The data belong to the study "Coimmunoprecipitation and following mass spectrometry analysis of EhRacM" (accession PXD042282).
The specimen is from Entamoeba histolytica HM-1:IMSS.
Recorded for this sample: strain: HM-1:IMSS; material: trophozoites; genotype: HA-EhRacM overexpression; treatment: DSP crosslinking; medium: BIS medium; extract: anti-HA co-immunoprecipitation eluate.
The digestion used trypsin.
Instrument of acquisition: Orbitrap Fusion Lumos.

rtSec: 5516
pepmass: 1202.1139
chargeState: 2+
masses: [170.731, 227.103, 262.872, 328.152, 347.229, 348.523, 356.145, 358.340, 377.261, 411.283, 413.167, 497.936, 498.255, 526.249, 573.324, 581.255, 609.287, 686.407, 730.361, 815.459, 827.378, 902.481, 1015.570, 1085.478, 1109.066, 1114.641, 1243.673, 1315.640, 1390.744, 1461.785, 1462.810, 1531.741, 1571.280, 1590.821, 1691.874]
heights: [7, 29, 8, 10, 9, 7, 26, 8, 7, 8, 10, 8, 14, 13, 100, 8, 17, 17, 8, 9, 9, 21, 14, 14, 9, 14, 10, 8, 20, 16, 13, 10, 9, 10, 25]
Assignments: 347.23 -> y3 +TVK, 573.32 -> y5 +PE, 686.41 -> y6 +I, 815.46 -> y7 +E, 902.48 -> y8 +S, 1015.57 -> y9 +L, 1114.64 -> y10 +V, 1243.67 -> y11 +E, 1390.74 -> y12 +F, 1461.79 -> y13 +A, 1590.82 -> y14 +E, 1691.87 -> y15 +T, 1109.07 -> y20^2, 581.26 -> b6-18, 227.10 -> PE internal, 328.15 -> PET internal, 356.15 -> PEE internal, 413.17 -> PEEG internal, 526.25 -> PEEGL internal
First choice: SVPEEGLTEAFEVLSEIPETVK 99%
Precursor error: +1.2 ppm | Share of listed intensity explained: 70% | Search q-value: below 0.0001 | Protein: Coatomer subunit beta' (EHI_004590, A0A8U0WQ02) | Position in protein: 497-518 | Precursor neutral mass: 2402.213 Da